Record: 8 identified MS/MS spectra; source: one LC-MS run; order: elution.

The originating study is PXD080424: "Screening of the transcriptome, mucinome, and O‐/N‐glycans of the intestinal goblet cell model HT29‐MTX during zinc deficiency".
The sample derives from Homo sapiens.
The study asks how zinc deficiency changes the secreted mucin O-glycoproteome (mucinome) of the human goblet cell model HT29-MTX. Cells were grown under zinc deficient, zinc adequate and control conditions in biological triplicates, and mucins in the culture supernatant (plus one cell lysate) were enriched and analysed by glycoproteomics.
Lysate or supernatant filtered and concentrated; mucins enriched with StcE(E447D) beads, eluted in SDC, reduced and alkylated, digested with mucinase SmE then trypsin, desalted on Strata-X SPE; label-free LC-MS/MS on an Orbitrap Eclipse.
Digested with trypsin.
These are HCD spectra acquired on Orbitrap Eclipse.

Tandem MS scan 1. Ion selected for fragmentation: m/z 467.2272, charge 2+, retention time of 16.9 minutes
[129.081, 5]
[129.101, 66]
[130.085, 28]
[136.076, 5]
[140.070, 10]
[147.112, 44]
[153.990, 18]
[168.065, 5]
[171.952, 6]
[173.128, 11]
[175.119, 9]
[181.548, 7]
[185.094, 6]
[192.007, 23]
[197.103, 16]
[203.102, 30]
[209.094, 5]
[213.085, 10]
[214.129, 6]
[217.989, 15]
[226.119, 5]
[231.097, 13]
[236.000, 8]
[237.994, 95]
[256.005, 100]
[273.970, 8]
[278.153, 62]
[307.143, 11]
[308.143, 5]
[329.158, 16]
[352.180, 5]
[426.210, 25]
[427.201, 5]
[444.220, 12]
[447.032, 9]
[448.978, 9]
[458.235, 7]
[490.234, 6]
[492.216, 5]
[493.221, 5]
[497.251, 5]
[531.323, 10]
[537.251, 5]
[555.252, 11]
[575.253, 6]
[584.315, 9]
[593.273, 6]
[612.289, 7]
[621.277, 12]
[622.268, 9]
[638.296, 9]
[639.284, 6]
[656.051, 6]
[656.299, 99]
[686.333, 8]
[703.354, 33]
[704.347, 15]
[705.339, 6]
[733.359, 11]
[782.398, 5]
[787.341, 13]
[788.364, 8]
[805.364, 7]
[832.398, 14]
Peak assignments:
m/z 147.112: y_1
m/z 278.153: y_2
m/z 490.234: y_4
m/z 703.354: y_6
m/z 352.180: y_6²⁺
m/z 832.398: y_7
m/z 231.097: b_2
m/z 444.220: b_4
m/z 656.299: b_6
m/z 787.341: b_7
m/z 129.101: y_1-H2O
m/z 130.085: y_1-NH3
m/z 686.333: y_6-NH3
m/z 213.085: b_2-H2O
m/z 426.210: b_4-H2O
m/z 203.102: a_2
m/z 214.129: int GR
Top candidate: TEGRPDMK, firm, 99%
Mass error: +1.4 ppm | Residues whose order the peaks leave open: G3-R4, P5-D6

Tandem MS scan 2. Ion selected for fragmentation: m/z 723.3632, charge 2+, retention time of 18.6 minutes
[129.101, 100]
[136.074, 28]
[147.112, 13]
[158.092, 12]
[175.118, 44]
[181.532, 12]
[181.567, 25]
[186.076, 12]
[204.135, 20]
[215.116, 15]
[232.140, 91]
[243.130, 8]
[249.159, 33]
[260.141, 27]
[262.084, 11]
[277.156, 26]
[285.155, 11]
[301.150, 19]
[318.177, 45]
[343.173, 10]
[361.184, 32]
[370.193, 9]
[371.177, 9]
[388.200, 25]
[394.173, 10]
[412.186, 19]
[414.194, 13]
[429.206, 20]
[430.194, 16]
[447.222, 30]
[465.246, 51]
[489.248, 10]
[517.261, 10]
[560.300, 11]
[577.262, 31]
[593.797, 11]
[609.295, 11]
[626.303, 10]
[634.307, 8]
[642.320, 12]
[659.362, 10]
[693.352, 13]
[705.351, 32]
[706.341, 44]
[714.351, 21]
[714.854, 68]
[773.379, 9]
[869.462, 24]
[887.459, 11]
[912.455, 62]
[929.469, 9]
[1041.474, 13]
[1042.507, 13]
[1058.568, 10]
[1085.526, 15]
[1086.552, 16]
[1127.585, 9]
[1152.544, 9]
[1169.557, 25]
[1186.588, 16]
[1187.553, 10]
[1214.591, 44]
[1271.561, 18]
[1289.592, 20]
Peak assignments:
m/z 175.118: y_1
m/z 232.140: y_2
m/z 361.184: y_3
m/z 577.262: y_5
m/z 929.469: y_8
m/z 465.246: y_8²⁺
m/z 1186.588: y_10
m/z 593.797: y_10²⁺
m/z 260.141: b_2
m/z 388.200: b_3
m/z 869.462: b_7
m/z 1085.526: b_9
m/z 1214.591: b_10
m/z 158.092: y_1-NH3
m/z 215.116: y_2-NH3
m/z 343.173: y_3-H2O
m/z 912.455: y_8-NH3
m/z 1169.557: y_10-NH3
m/z 370.193: b_3-H2O
m/z 371.177: b_3-NH3
m/z 714.351: parent-H2O²⁺
m/z 714.854: parent-NH3²⁺
Top candidate: MKQEPVRSEEGR, firm, 99%
Mass error: +1.8 ppm | Residues whose order the peaks leave open: M1-K2, P5-R7, S8-E9

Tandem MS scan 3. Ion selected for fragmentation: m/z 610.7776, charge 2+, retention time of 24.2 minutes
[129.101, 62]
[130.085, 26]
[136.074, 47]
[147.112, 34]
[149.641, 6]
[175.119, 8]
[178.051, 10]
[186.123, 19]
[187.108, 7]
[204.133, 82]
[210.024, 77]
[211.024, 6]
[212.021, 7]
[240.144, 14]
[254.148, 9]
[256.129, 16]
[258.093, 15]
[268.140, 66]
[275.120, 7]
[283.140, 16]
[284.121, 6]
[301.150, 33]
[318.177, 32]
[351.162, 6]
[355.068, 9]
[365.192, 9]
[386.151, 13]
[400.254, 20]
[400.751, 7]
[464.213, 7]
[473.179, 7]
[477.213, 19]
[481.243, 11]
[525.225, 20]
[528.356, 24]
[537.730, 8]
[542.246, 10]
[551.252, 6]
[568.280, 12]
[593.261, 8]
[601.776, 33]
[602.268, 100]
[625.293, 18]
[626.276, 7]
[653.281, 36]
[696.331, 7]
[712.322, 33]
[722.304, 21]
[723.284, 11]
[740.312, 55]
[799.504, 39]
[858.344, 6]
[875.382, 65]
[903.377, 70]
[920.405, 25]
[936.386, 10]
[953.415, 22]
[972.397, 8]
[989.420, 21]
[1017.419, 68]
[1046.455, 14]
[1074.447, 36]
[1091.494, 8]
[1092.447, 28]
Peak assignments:
m/z 147.112: y_1
m/z 204.133: y_2
m/z 318.177: y_3
m/z 481.243: y_4
m/z 568.280: y_5
m/z 696.331: y_6
m/z 953.415: y_8
m/z 477.213: y_8²⁺
m/z 268.140: b_2
m/z 365.192: b_3
m/z 525.225: b_4
m/z 653.281: b_5
m/z 740.312: b_6
m/z 903.377: b_7
m/z 1017.419: b_8
m/z 1074.447: b_9
m/z 537.730: b_9²⁺
m/z 129.101: y_1-H2O
m/z 130.085: y_1-NH3
m/z 186.123: y_2-H2O
m/z 187.108: y_2-NH3
m/z 301.150: y_3-NH3
m/z 464.213: y_4-NH3
m/z 551.252: y_5-NH3
m/z 936.386: y_8-NH3
m/z 1091.494: y_9-H2O
m/z 722.304: b_6-H2O
m/z 723.284: b_6-NH3
m/z 240.144: a_2
m/z 712.322: a_6
m/z 875.382: a_7
m/z 989.420: a_8
m/z 601.776: parent-H2O²⁺
m/z 602.268: parent-NH3²⁺
m/z 258.093: int PC(cam)
m/z 386.151: int PC(cam)Q
m/z 473.179: int PC(cam)QS
m/z 136.074: imm Y
Top candidate: (pyro)-QRPC(cam)QSYNGK, firm, 99%
Mass error: +0.2 ppm | Residues whose order the peaks leave open: Q1-R2

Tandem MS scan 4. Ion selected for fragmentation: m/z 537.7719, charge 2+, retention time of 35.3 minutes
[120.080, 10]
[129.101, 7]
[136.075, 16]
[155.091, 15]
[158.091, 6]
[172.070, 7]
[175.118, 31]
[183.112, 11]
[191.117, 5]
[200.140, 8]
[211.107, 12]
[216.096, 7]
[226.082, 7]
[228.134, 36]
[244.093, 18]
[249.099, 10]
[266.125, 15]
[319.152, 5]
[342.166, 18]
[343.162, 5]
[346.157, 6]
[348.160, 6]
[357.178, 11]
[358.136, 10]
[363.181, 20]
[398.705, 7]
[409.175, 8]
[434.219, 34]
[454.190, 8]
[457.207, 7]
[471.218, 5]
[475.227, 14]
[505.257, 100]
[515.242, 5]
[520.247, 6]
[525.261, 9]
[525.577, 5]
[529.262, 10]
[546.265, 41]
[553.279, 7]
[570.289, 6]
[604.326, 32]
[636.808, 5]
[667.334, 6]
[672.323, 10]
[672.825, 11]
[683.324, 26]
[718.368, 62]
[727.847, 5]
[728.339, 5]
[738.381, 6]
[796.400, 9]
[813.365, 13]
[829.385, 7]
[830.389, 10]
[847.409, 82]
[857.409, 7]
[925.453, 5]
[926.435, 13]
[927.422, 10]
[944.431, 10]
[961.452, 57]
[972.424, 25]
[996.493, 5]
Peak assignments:
m/z 175.118: y_1
m/z 363.181: y_3
m/z 434.219: y_4
m/z 505.257: y_5
m/z 604.326: y_6
m/z 718.368: y_7
m/z 847.409: y_8
m/z 961.452: y_9
m/z 228.134: b_2
m/z 357.178: b_3
m/z 471.218: b_4
m/z 570.289: b_5
m/z 158.091: y_1-NH3
m/z 346.157: y_3-NH3
m/z 830.389: y_8-NH3
m/z 944.431: y_9-NH3
m/z 211.107: b_2-NH3
m/z 454.190: b_4-NH3
m/z 200.140: a_2
m/z 529.262: parent-NH3²⁺
m/z 216.096: int NE-CO
m/z 226.082: int NE-H2O
m/z 244.093: int NE
m/z 343.162: int ENV
m/z 358.136: int NEN
m/z 457.207: int NENV
Top candidate: INENVAAGMR, firm, 99%
Mass error: +0.4 ppm | Residues whose order the peaks leave open: G8-M9
Probable co-eluting peptide: HQAFEAELHANADR, 3+, precursor 536.92. Ions: b_2 266.125, y_4 475.227, y_5 546.265, y_6 683.324, y_8 925.453, b_8 926.435, y_9 996.493

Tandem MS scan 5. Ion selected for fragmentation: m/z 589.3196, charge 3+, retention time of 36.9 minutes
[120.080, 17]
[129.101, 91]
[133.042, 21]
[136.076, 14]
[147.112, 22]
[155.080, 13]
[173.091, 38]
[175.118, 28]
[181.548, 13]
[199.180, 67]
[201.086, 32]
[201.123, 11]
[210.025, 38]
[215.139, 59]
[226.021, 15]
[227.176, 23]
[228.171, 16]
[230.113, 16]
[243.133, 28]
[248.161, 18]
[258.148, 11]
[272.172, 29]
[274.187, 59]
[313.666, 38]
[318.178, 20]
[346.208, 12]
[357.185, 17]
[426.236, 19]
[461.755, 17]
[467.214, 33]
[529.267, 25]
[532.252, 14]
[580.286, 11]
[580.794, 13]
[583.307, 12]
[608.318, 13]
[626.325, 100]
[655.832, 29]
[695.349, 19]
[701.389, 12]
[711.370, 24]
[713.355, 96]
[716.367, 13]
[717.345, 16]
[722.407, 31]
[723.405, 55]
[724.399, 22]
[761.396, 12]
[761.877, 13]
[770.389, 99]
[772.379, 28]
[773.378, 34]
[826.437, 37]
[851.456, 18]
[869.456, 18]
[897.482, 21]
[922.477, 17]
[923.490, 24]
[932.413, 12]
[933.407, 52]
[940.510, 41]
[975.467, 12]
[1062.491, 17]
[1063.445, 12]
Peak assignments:
m/z 147.112: y_1
m/z 248.161: y_2
m/z 529.267: y_5
m/z 626.325: y_6
m/z 313.666: y_6²⁺
m/z 713.355: y_7
m/z 357.185: y_7²⁺
m/z 826.437: y_8
m/z 897.482: y_9
m/z 655.832: y_14²⁺
m/z 228.171: b_2
m/z 869.456: b_9
m/z 940.510: b_10
m/z 129.101: y_1-H2O
m/z 608.318: y_6-H2O
m/z 695.349: y_7-H2O
m/z 761.396: y_16-NH3²⁺
m/z 851.456: b_9-H2O
m/z 426.236: b_9-H2O²⁺
m/z 923.490: b_10-NH3
m/z 461.755: b_10-H2O²⁺
m/z 583.307: parent-H2O³⁺
m/z 230.113: int AGT
Top candidate: VKLDSPAGTALSPSGHTK, firm, 99%
Mass error: -0.0 ppm | Residues whose order the peaks leave open: V1-K2, L3-D4, S5-T9, S14-H16

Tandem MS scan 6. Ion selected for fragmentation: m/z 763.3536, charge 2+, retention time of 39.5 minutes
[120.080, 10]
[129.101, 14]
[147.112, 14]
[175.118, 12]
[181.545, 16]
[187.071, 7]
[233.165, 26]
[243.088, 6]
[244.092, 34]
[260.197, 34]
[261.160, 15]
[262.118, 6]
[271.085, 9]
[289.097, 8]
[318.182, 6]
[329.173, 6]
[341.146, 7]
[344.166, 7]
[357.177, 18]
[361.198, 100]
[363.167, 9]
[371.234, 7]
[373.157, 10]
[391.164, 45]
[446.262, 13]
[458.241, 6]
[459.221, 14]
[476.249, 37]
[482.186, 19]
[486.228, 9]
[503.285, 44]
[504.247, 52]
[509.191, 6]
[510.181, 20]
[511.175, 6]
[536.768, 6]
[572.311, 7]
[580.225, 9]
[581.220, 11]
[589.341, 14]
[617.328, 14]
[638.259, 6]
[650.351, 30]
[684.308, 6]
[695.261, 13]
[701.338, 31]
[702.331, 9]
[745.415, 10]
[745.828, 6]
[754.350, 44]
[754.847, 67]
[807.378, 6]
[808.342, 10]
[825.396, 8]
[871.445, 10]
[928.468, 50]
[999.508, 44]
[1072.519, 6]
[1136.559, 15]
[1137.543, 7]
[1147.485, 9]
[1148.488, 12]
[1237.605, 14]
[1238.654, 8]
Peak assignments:
m/z 175.118: y_1
m/z 361.198: y_2
m/z 701.338: y_5
m/z 871.445: y_7
m/z 928.468: y_8
m/z 999.508: y_9
m/z 1136.559: y_10
m/z 1237.605: y_11
m/z 289.097: b_2
m/z 344.166: y_2-NH3
m/z 684.308: y_5-NH3
m/z 271.085: b_2-H2O
m/z 509.191: b_4-H2O
m/z 510.181: b_4-NH3
m/z 580.225: b_5-H2O
m/z 581.220: b_5-NH3
m/z 695.261: b_7-NH3
m/z 808.342: b_8-NH3
m/z 1147.485: b_11-H2O
m/z 1148.488: b_11-NH3
m/z 754.350: parent-H2O²⁺
m/z 754.847: parent-NH3²⁺
m/z 244.092: int QD
m/z 341.146: int PQD
Top candidate: QC(cam)THAGGLPQDWR, firm, 99%
Mass error: +2.3 ppm | Residues whose order the peaks leave open: Q1-C2, G7-L8, P9-D11

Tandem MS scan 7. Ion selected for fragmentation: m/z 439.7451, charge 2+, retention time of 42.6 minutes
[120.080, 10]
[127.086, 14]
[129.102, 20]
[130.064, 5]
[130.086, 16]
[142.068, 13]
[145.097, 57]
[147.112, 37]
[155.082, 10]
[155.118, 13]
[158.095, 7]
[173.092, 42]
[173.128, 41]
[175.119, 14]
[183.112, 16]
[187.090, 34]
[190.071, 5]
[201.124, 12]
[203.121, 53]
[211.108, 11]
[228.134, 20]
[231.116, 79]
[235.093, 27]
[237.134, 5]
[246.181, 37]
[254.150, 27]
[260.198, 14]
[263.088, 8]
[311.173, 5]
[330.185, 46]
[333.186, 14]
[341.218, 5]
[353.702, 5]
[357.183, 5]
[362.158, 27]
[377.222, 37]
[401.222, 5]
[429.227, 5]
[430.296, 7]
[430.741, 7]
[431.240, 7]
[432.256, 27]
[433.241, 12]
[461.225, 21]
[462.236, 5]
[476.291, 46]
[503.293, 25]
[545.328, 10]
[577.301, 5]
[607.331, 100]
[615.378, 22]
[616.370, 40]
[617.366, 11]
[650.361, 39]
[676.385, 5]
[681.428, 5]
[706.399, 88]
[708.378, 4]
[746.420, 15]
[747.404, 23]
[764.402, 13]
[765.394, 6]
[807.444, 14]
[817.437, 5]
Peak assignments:
m/z 147.112: y_1
m/z 246.181: y_2
m/z 377.222: y_3
m/z 476.291: y_4
m/z 607.331: y_5
m/z 706.399: y_6
m/z 353.702: y_6²⁺
m/z 807.444: y_7
m/z 173.092: b_2
m/z 129.102: y_1-H2O
m/z 130.086: y_1-NH3
m/z 155.082: b_2-H2O
m/z 254.150: b_3-H2O
m/z 145.097: a_2
m/z 430.741: parent-H2O²⁺
m/z 330.185: int VMV
m/z 362.158: int MVM
m/z 461.225: int VMVM
m/z 431.240: parent-H2O²⁺ iso1
Top candidate: ATVMVMVK, firm, 99%
Mass error: -1.0 ppm | Residues whose order the peaks leave open: none
Probable co-eluting peptide: LNFAVASR, 2+, precursor 439.25. Ions: y_1 175.119, b_2 228.134, y_3 333.186, y_4 432.256, y_5 503.293, y_6 650.361, y_7 764.402

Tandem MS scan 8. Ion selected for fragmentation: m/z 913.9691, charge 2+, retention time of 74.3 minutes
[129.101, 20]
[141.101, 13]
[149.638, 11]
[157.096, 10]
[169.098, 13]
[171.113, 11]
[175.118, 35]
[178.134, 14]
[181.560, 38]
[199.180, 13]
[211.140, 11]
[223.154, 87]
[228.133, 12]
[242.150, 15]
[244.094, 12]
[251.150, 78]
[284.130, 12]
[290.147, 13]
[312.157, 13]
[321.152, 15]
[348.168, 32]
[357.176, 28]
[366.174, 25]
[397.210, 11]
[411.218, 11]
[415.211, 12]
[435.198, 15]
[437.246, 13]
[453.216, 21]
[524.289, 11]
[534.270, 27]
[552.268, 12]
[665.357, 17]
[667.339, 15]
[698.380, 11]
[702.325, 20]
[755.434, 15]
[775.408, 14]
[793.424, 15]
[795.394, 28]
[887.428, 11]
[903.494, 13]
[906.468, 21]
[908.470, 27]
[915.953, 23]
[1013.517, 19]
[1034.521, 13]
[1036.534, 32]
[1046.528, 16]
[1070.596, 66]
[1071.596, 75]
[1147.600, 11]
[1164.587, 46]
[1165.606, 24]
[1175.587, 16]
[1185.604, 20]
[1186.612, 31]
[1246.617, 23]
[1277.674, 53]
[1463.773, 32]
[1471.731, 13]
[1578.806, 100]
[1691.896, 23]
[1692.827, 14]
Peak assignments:
m/z 175.118: y_1
m/z 755.434: y_7
m/z 1070.596: y_10
m/z 157.096: b_2
m/z 228.133: b_3
m/z 357.176: b_4
m/z 129.101: a_2
m/z 1071.596: y_10 iso1
Top candidate: GVAEGEVDPAFGPLEALR, good, 90%
Mass error: +1.4 ppm | Residues whose order the peaks leave open: G1-V2, G5-D8, P9-F11, G12-L17